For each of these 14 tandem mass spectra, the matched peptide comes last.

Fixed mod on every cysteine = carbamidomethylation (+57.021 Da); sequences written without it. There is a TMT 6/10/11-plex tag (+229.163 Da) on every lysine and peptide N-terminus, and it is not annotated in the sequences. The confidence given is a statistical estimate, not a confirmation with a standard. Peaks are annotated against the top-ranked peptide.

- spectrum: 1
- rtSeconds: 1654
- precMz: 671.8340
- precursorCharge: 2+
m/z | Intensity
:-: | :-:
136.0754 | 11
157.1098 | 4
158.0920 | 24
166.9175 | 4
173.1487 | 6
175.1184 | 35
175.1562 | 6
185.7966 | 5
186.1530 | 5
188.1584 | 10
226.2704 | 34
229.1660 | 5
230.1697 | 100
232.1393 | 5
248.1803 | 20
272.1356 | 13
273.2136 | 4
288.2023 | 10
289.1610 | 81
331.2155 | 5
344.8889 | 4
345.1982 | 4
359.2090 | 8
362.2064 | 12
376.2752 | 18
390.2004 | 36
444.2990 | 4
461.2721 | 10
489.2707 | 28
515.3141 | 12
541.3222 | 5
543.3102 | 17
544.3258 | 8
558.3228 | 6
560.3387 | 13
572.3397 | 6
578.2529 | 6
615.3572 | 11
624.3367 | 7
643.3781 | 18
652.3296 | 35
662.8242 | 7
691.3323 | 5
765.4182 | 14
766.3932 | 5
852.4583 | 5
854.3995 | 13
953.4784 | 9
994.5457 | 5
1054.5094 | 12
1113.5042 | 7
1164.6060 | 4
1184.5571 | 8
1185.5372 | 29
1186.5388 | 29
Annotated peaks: 175.1184 [y1] | 232.1393 [y2] | 289.1610 [y3] | 578.2529 [y6] | 691.3323 [y7] | 854.3995 [y8] | 953.4784 [y9] | 390.2004 [b1] | 489.2707 [b2] | 652.3296 [b3] | 765.4182 [b4] | 852.4583 [b5] | 1054.5094 [b7] | 157.1098 [y1-H2O] | 158.0920 [y1-NH3] | 272.1356 [y3-NH3] | 362.2064 [a1] | 461.2721 [a2] | 624.3367 [a3] | 662.8242 [p-H2O²⁺] | 136.0754 [imm. Y] | 230.1697 [cleaved tag]
Match: CVYISSDGGR - almost certain
Protein: DNA-directed RNA polymerase III subunit RPC2 (POLR3B, Q9NW08); Protein positions: 582-591; Residues the ladder does not order: S6-D7

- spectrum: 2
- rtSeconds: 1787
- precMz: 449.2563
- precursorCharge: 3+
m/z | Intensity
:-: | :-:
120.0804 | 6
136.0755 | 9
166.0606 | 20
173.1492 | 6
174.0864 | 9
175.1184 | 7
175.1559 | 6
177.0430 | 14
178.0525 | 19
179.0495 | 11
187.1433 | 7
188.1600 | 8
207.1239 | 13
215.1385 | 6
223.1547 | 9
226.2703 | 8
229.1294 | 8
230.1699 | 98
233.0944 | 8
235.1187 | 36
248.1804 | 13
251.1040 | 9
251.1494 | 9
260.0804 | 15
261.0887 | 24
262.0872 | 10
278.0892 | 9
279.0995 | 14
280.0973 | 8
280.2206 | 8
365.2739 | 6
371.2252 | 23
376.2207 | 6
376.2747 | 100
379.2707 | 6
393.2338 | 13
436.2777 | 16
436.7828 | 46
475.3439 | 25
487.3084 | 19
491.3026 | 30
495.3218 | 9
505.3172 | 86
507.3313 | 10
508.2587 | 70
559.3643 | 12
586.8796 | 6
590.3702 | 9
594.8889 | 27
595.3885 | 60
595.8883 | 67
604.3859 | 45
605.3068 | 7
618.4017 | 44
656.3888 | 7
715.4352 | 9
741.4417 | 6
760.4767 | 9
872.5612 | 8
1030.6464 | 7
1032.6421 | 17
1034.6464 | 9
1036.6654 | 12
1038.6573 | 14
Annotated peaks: 376.2747 [y1] | 491.3026 [y2] | 604.3859 [y3] | 741.4417 [y4] | 371.2252 [y4²⁺] | 393.2338 [b1] | 508.2587 [b2] | 605.3068 [b3] | 136.0755 [imm. Y] | 230.1699 [cleaved tag]
Match: YDPHLDK - almost certain
Protein: Kelch-like protein 8 (KLHL8, Q9P2G9); Protein positions: 480-486; Residues the ladder does not order: none

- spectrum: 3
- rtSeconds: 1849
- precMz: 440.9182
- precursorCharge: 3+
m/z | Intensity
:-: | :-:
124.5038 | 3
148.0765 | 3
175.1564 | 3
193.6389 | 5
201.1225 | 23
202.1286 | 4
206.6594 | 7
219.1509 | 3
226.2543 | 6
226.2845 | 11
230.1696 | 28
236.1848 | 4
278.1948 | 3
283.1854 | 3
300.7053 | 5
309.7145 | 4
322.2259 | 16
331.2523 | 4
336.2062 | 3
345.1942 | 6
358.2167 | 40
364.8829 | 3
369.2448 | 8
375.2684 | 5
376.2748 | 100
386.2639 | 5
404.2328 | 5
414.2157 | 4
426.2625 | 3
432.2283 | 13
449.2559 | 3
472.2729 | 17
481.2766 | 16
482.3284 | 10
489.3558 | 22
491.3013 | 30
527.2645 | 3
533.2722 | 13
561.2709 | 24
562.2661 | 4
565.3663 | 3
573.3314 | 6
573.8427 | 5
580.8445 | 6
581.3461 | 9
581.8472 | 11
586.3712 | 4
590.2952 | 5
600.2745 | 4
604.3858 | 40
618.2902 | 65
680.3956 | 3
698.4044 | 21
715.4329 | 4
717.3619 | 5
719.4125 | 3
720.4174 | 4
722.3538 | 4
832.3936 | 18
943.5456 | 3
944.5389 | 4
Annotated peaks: 376.2748 [y1] | 489.3558 [y2] | 604.3858 [y3] | 345.1942 [b1] | 432.2283 [b2] | 561.2709 [b3] | 618.2902 [b4] | 717.3619 [b5] | 832.3936 [b6] | 586.3712 [y3-H2O] | 414.2157 [b2-H2O] | 600.2745 [b4-H2O] | 404.2328 [a2] | 533.2722 [a3] | 590.2952 [a4] | 230.1696 [cleaved tag]
Match: DSEGVDIK - almost certain
Protein: Band 4.1-like protein 2 (EPB41L2, O43491); Protein positions: 413-420; Residues the ladder does not order: none

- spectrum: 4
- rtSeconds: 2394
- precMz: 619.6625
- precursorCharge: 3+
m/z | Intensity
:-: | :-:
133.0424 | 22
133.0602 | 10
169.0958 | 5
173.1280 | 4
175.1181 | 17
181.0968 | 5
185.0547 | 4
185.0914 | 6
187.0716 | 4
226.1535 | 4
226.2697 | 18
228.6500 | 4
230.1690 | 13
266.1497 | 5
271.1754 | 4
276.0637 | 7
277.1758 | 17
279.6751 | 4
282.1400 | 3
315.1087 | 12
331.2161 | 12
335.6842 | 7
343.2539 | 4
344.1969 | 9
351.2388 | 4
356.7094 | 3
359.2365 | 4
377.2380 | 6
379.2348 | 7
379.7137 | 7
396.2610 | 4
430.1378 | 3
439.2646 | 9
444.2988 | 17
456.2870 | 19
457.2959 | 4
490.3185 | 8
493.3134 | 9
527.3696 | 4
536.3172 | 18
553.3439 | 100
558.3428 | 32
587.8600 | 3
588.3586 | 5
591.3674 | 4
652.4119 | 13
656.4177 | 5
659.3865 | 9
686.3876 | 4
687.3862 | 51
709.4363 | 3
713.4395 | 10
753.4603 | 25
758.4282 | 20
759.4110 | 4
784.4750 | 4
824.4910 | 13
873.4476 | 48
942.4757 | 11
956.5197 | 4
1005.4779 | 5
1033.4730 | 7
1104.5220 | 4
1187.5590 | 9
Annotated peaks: 175.1181 [y1] | 359.2365 [y3] | 456.2870 [y4] | 228.6500 [y4²⁺] | 553.3439 [y5] | 277.1758 [y5²⁺] | 652.4119 [y6] | 753.4603 [y7] | 377.2380 [y7²⁺] | 824.4910 [y8] | 331.2161 [b1] | 444.2988 [b2] | 558.3428 [b3] | 687.3862 [b4] | 758.4282 [b5] | 873.4476 [b6] | 1033.4730 [b7] | 1104.5220 [b8] | 271.1754 [y2-NH3] | 439.2646 [y4-NH3] | 536.3172 [y5-NH3] | 1187.5590 [b9-H2O] | 659.3865 [a4] | 1005.4779 [a7] | 169.0958 [internal PA] | 187.0716 [internal AD] | 266.1497 [internal PPA] | 276.0637 [internal DC] | 379.2348 [internal PPAI] | 133.0424 [imm. C(cam)] | 230.1690 [cleaved tag]
Match: TLNEADCATVPPAIR - almost certain
Protein: Succinate dehydrogenase [ubiquinone] flavoprotein subunit, mitochondrial (SDHA, P31040); Protein positions: 648-662; Residues the ladder does not order: A13-I14

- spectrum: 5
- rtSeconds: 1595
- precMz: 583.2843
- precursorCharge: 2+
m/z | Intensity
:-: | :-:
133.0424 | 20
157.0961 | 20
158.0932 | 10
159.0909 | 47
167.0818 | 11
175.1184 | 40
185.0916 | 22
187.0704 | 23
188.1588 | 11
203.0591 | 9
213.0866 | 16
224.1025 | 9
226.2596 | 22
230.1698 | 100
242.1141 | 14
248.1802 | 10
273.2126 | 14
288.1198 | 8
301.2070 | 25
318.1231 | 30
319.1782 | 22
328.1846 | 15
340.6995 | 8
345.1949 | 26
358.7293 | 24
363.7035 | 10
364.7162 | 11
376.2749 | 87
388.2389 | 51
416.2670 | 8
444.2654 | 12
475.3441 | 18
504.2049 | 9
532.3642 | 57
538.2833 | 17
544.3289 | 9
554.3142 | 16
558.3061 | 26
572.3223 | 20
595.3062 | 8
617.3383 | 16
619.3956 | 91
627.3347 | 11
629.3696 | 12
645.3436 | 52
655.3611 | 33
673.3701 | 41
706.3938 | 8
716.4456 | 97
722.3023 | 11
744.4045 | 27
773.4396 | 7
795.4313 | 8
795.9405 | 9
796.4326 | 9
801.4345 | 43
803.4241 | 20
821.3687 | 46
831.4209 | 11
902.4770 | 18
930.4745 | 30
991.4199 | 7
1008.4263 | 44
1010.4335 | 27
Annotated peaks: 175.1184 [y1] | 722.3023 [y5] | 821.3687 [y6] | 345.1949 [b1] | 444.2654 [b2] | 558.3061 [b3] | 645.3436 [b4] | 831.4209 [b5] | 158.0932 [y1-NH3] | 318.1231 [y2-NH3] | 504.2049 [y3-NH3] | 627.3347 [b4-H2O] | 416.2670 [a2] | 803.4241 [a5] | 133.0424 [imm. C(cam)] | 159.0909 [imm. W] | 230.1698 [cleaved tag]
Match: DVNSWCR - almost certain
Protein: Diacylglycerol O-acyltransferase 1 (DGAT1, O75907); Protein positions: 213-219; Residues the ladder does not order: none

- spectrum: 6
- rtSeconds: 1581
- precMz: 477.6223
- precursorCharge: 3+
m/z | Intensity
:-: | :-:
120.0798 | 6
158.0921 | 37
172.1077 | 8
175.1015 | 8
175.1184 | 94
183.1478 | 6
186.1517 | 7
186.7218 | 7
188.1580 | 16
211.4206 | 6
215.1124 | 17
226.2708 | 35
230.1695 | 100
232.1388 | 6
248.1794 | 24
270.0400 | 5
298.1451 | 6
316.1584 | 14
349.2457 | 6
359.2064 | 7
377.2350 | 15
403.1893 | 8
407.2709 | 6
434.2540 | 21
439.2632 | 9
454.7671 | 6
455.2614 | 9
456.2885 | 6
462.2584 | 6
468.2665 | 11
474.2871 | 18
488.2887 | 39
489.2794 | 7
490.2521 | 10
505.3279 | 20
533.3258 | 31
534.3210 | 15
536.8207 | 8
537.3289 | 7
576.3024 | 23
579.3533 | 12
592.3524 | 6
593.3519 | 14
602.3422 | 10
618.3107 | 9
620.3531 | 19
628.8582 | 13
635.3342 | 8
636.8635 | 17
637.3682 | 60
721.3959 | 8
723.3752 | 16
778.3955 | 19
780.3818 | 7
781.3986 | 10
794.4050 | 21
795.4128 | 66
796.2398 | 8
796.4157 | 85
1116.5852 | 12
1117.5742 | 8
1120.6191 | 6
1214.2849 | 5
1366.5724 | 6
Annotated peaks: 175.1184 [y1] | 456.2885 [y4] | 407.2709 [y5²⁺] | 359.2064 [b1] | 490.2521 [b2] | 618.3107 [b3] | 488.2887 [b4²⁺] | 536.8207 [b5²⁺] | 593.3519 [b6²⁺] | 158.0921 [y1-NH3] | 439.2632 [y4-NH3] | 620.3531 [b7-NH3²⁺] | 462.2584 [a2] | 230.1695 [cleaved tag]
Match: EMQKPLAR - almost certain
Protein: BUD13 homolog (BUD13, Q9BRD0); Protein positions: 517-524; Residues the ladder does not order: none

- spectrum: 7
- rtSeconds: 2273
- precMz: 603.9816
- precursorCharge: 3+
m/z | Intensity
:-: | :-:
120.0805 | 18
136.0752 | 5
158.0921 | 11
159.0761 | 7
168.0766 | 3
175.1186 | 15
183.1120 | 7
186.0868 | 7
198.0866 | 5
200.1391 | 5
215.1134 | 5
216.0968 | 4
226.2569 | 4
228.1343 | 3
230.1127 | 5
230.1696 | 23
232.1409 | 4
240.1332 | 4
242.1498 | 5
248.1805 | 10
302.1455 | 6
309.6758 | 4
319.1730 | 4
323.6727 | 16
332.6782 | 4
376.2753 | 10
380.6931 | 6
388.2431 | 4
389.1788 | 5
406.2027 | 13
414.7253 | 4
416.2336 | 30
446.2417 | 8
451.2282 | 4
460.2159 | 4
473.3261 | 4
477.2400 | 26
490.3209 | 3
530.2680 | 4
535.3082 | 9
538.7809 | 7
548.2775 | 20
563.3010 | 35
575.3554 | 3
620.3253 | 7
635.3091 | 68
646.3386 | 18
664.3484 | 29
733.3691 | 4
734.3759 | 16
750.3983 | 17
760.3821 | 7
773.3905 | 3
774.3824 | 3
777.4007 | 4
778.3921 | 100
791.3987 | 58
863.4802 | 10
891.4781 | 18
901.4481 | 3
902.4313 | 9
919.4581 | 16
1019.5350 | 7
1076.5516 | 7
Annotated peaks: 175.1186 [y1] | 232.1409 [y2] | 319.1730 [y3] | 406.2027 [y4] | 477.2400 [y5] | 548.2775 [y6] | 635.3091 [y7] | 734.3759 [y8] | 791.3987 [y9] | 919.4581 [y10] | 416.2336 [b2] | 563.3010 [b3] | 664.3484 [b4] | 778.3921 [b5] | 891.4781 [b6] | 1019.5350 [b7] | 1076.5516 [b8] | 158.0921 [y1-NH3] | 215.1134 [y2-NH3] | 302.1455 [y3-NH3] | 389.1788 [y4-NH3] | 460.2159 [y5-NH3] | 530.2680 [y6-H2O] | 773.3905 [y9-H2O] | 901.4481 [y10-H2O] | 902.4313 [y10-NH3] | 451.2282 [y10-H2O²⁺] | 646.3386 [b4-H2O] | 760.3821 [b5-H2O] | 388.2431 [a2] | 535.3082 [a3] | 750.3983 [a5] | 863.4802 [a6] | 159.0761 [internal SA] | 186.0868 [internal QG] | 198.0866 [internal TN-H2O] | 200.1391 [internal NL-CO] | 216.0968 [internal TN] | 228.1343 [internal NL] | 230.1127 [internal SAA] | 242.1498 [internal LQ] | 120.0805 [imm. F] | 230.1696 [cleaved tag]
Match: GEFTNLQGVSAASSGR - almost certain
Protein: Tripartite motif-containing protein 3 (TRIM3, O75382); Protein positions: 484-499; Residues the ladder does not order: G1-E2

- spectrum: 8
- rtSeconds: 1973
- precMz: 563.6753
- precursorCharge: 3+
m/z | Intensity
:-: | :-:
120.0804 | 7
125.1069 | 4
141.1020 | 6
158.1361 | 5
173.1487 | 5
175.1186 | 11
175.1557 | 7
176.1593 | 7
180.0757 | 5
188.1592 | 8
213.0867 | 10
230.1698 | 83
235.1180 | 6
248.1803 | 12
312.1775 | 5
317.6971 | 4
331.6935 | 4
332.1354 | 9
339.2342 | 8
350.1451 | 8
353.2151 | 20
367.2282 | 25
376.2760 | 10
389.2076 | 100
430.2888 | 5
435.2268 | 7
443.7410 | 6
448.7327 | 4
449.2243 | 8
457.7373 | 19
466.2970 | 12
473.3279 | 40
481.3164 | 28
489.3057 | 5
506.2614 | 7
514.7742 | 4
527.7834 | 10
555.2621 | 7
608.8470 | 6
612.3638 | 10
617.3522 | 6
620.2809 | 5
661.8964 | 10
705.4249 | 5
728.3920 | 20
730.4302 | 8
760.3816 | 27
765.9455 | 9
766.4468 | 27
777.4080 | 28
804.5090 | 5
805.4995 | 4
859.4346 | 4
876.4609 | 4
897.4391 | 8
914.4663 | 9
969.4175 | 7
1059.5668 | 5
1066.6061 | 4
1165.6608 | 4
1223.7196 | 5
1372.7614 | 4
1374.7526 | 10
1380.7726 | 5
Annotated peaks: 376.2760 [y1] | 473.3279 [y2] | 481.3164 [y4²⁺] | 1223.7196 [y6] | 612.3638 [y6²⁺] | 661.8964 [y7²⁺] | 367.2282 [b1] | 466.2970 [b2] | 728.3920 [b4] | 859.4346 [b5] | 608.8470 [b6²⁺] | 339.2342 [a1] | 120.0804 [imm. F] | 230.1698 [cleaved tag]
Match: HVFDMKPK - almost certain
Protein: GTP-binding protein 4 (GTPBP4, Q9BZE4); Protein positions: 612-619; Residues the ladder does not order: F3-D4

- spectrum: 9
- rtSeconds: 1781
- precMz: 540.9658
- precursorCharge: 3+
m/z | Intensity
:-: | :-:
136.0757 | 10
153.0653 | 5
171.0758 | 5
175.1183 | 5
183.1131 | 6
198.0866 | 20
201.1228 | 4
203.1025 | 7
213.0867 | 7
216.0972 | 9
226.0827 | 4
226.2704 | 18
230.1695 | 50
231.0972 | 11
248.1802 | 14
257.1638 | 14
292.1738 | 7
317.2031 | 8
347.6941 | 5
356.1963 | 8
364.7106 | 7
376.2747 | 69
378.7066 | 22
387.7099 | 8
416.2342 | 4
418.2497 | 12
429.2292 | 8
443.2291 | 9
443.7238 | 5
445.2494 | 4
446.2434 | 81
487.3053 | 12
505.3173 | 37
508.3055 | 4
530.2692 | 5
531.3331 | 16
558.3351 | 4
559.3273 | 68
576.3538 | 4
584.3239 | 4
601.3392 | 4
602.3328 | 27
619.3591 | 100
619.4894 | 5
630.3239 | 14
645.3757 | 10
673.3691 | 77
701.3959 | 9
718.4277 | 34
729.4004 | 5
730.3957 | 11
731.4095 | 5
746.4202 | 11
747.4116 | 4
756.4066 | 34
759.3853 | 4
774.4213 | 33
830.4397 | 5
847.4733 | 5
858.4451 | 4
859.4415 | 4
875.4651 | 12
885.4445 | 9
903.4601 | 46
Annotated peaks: 376.2747 [y1] | 505.3173 [y2] | 619.3591 [y3] | 718.4277 [y4] | 847.4733 [y5] | 317.2031 [b1] | 446.2434 [b2] | 559.3273 [b3] | 673.3691 [b4] | 774.4213 [b5] | 903.4601 [b6] | 487.3053 [y2-H2O] | 602.3328 [y3-NH3] | 701.3959 [y4-NH3] | 830.4397 [y5-NH3] | 756.4066 [b5-H2O] | 885.4445 [b6-H2O] | 418.2497 [a2] | 531.3331 [a3] | 645.3757 [a4] | 746.4202 [a5] | 875.4651 [a6] | 198.0866 [internal NT-H2O] | 203.1025 [internal TE-CO] | 213.0867 [internal TE-H2O] | 216.0972 [internal NT] | 231.0972 [internal TE] | 230.1695 [cleaved tag]
Match: SEINTEVNEK - almost certain
Protein: Centrosomal protein of 97 kDa (CEP97, Q8IW35); Protein positions: 469-478; Residues the ladder does not order: none

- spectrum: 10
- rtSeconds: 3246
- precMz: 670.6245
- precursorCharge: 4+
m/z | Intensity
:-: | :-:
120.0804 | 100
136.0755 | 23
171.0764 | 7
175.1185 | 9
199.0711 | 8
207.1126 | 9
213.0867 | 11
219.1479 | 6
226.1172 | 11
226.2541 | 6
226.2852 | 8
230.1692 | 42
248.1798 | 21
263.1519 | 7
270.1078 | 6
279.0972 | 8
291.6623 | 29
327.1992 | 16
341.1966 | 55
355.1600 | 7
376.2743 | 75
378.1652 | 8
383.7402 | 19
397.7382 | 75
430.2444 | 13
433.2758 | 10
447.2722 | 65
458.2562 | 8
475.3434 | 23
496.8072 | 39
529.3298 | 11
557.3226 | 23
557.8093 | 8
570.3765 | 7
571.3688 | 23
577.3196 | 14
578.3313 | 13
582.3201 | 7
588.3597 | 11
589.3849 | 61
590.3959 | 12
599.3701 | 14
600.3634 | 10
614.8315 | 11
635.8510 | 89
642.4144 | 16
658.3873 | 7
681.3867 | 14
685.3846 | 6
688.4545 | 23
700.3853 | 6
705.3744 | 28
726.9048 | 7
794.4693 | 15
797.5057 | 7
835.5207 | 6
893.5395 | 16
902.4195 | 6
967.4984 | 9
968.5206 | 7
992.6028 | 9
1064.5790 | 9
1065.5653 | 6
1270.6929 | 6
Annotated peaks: 376.2743 [y1] | 475.3434 [y2] | 589.3849 [y3] | 688.4545 [y4] | 835.5207 [y5] | 263.1519 [b3²⁺] | 582.3201 [b4] | 291.6623 [b4²⁺] | 681.3867 [b5] | 341.1966 [b5²⁺] | 794.4693 [b6] | 397.7382 [b6²⁺] | 893.5395 [b7] | 447.2722 [b7²⁺] | 992.6028 [b8] | 496.8072 [b8²⁺] | 1270.6929 [b10] | 635.8510 [b10²⁺] | 685.3846 [b11²⁺] | 726.9048 [b12-H2O²⁺] | 279.0972 [internal YD] | 378.1652 [internal VYD] | 120.0804 [imm. F] | 136.0755 [imm. Y] | 230.1692 [cleaved tag]
Match: GTHGVIVVYDVTSAESFVNVK - almost certain
Protein: Ras-related protein Rab-35 (RAB35, Q15286); Protein positions: 80-100; Residues the ladder does not order: G1-H3, Y9-D10, T12-S16

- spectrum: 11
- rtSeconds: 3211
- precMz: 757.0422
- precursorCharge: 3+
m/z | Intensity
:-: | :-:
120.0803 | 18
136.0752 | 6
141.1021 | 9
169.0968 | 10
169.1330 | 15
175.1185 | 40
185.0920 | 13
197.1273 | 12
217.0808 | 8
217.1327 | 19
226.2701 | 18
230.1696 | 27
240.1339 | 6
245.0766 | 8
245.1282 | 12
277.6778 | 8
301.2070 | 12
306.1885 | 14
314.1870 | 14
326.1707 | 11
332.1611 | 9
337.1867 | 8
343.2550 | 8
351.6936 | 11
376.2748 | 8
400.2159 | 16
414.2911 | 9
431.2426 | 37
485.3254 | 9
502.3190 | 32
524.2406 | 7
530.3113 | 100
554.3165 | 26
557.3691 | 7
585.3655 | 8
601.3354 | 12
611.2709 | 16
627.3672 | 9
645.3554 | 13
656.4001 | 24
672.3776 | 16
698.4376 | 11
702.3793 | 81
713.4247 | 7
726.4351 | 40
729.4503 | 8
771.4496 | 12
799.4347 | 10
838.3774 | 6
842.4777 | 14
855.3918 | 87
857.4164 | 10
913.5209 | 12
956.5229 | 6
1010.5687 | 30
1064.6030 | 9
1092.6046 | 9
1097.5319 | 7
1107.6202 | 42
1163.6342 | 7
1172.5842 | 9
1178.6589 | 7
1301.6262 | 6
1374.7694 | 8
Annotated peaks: 175.1185 [y1] | 524.2406 [y4] | 611.2709 [y5] | 855.3918 [y7] | 1097.5319 [y9] | 431.2426 [b2] | 530.3113 [b3] | 627.3672 [b4] | 726.4351 [b5] | 956.5229 [b7] | 1172.5842 [b9] | 1301.6262 [b10] | 838.3774 [y7-NH3] | 502.3190 [a3] | 698.4376 [a5] | 326.1707 [internal PVE] | 332.1611 [internal PFS] | 120.0803 [imm. F] | 230.1696 [cleaved tag]
Match: SNVPVETTDEIPFSFSDR - almost certain
Protein: Mucosa-associated lymphoid tissue lymphoma translocation protein 1 (MALT1, Q9UDY8); Protein positions: 801-818; Residues the ladder does not order: S1-N2, E6-T7, T8-D9, P12-F13, F15-D17

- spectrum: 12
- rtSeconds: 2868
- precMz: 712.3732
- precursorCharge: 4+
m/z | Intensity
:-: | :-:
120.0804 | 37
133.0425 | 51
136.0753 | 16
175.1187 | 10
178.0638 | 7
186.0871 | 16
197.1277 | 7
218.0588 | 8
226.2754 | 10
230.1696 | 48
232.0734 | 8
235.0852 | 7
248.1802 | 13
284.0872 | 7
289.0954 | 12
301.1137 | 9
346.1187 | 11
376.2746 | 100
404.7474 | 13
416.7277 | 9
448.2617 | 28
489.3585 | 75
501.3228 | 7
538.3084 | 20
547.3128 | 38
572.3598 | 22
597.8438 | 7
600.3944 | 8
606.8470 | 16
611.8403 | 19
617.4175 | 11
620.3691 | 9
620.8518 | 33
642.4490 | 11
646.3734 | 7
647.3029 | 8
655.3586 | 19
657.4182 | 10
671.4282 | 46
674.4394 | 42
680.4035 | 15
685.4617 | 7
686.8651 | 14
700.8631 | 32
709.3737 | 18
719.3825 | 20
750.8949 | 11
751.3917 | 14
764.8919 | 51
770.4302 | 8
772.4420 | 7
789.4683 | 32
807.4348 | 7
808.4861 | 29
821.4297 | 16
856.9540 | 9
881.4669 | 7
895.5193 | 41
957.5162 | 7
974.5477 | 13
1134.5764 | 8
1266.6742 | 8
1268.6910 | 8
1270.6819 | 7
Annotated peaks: 376.2746 [y1] | 489.3585 [y2] | 617.4175 [y3] | 674.4394 [y4] | 789.4683 [y5] | 974.5477 [y7] | 1134.5764 [y8] | 501.3228 [b3] | 572.3598 [b4] | 671.4282 [b5] | 808.4861 [b6] | 404.7474 [b6²⁺] | 895.5193 [b7] | 448.2617 [b7²⁺] | 547.3128 [b9²⁺] | 620.8518 [b10²⁺] | 700.8631 [b11²⁺] | 764.8919 [b12²⁺] | 821.4297 [b13²⁺] | 856.9540 [b14²⁺] | 600.3944 [y3-NH3] | 657.4182 [y4-NH3] | 772.4420 [y5-NH3] | 957.5162 [y7-NH3] | 538.3084 [b9-H2O²⁺] | 611.8403 [b10-H2O²⁺] | 186.0871 [internal GQ] | 218.0588 [internal CG] | 232.0734 [internal AC] | 289.0954 [internal CQ] | 301.1137 [internal GQD] | 346.1187 [internal CGQ] | 120.0804 [imm. F] | 133.0425 [imm. C(cam)] | 230.1696 [cleaved tag]
Match: ALSAVHSPTFCQLACGQDGQLK - almost certain
Protein: Ribonucleoprotein PTB-binding 1 (RAVER1, Q8IY67); Protein positions: 241-262; Residues the ladder does not order: A1-S3, P8-T9, G16-Q17

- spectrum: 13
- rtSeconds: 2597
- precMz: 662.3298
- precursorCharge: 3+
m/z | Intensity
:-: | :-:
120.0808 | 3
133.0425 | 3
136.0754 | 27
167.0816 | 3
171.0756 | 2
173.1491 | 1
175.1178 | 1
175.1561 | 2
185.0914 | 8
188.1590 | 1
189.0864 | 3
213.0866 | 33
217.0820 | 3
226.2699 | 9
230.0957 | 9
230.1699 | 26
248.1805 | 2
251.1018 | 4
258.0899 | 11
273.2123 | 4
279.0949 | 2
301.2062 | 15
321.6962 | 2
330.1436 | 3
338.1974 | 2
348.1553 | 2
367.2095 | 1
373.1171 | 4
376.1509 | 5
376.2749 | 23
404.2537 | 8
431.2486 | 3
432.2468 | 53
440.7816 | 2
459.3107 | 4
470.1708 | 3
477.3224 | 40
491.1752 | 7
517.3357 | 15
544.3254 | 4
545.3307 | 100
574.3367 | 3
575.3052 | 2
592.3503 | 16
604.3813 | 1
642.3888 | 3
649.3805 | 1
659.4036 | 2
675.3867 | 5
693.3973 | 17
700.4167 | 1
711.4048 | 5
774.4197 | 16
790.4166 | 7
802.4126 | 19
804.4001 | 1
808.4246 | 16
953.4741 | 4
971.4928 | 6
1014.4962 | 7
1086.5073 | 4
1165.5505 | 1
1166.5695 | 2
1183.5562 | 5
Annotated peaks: 376.2749 [y1] | 477.3224 [y2] | 592.3503 [y3] | 693.3973 [y4] | 808.4246 [y5] | 971.4928 [y6] | 1086.5073 [y7] | 1183.5562 [y8] | 301.2062 [b1] | 432.2468 [b2] | 545.3307 [b3] | 642.3888 [b4] | 802.4126 [b5] | 1014.4962 [b7] | 459.3107 [y2-H2O] | 574.3367 [y3-H2O] | 675.3867 [y4-H2O] | 338.1974 [y4-H2O²⁺] | 790.4166 [y5-H2O] | 953.4741 [y6-H2O] | 1165.5505 [y8-H2O] | 273.2123 [a1] | 404.2537 [a2] | 517.3357 [a3] | 774.4197 [a5] | 185.0914 [internal PD-CO] | 189.0864 [internal DT-CO] | 213.0866 [internal PD] | 217.0820 [internal DT] | 230.0957 [internal PC-CO] | 251.1018 [internal DY-CO] | 258.0899 [internal PC] | 279.0949 [internal DY] | 373.1171 [internal CPD] | 376.1509 [internal PDY] | 470.1708 [internal PCPD] | 491.1752 [internal PDYD] | 133.0425 [imm. C(cam)] | 136.0754 [imm. Y] | 230.1699 [cleaved tag]
Match: AMLPCPDYDTDTK - almost certain
Protein: Activating signal cointegrator 1 complex subunit 3 (ASCC3, Q8N3C0); Protein positions: 1902-1914; Residues the ladder does not order: none

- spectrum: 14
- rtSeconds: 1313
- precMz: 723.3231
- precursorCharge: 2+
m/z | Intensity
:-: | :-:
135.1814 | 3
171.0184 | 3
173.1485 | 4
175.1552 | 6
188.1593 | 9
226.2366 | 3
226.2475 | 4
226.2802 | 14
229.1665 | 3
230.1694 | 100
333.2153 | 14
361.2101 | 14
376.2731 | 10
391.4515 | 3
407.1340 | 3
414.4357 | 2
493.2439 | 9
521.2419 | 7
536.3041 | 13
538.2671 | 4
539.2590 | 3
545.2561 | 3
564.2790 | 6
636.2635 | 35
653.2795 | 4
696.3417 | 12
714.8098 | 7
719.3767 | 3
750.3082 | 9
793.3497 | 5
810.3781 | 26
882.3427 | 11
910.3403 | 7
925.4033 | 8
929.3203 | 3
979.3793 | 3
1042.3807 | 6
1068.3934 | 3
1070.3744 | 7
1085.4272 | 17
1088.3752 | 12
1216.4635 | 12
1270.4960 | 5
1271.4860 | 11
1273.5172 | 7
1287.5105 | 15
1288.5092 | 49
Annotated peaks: 376.2731 [y1] | 536.3041 [y2] | 696.3417 [y3] | 810.3781 [y4] | 925.4033 [y5] | 1085.4272 [y6] | 361.2101 [b1] | 521.2419 [b2] | 636.2635 [b3] | 750.3082 [b4] | 910.3403 [b5] | 1070.3744 [b6] | 793.3497 [y4-NH3] | 1068.3934 [y6-NH3] | 333.2153 [a1] | 493.2439 [a2] | 882.3427 [a5] | 1042.3807 [a6] | 714.8098 [p-NH3²⁺] | 230.1694 [cleaved tag]
Match: MCDNCCK - almost certain
Protein: ATP-dependent DNA helicase Q1 (RECQL, P46063); Protein positions: 474-480; Residues the ladder does not order: none

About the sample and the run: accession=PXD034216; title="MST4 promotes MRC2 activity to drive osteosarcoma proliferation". In terms of species, the sample is from Homo sapiens. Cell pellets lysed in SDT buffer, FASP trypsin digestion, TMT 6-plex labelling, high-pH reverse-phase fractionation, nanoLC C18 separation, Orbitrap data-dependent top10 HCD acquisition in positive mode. enzyme=trypsin. Measured on Orbitrap Fusion (HCD).